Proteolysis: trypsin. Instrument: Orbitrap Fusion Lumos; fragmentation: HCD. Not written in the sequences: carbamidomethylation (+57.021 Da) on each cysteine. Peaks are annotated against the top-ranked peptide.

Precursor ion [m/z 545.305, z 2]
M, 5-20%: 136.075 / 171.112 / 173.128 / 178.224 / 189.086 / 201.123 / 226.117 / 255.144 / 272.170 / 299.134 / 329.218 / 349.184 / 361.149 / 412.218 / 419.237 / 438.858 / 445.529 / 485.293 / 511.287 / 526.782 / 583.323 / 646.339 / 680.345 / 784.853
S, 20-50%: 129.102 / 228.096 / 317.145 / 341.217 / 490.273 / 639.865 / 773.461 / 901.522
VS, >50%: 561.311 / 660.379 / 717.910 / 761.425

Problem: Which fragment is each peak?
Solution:
* 561.311 = y5
* 660.379 = y6
* 901.522 = y9
* 773.461 = y7
* 228.096 = b3-H2O
* 317.145 = b4
* 341.217 = internal GALV
* 490.273 = y4
* 171.112 = internal VA
* 419.237 = y3
* 299.134 = b4-H2O
* 412.218 = b5-H2O
* 272.170 = y2
* 511.287 = b6-H2O
* 189.086 = b2
* 255.144 = y2-NH3

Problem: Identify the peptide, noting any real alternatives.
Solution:
1. STGALVAAFPR (secure)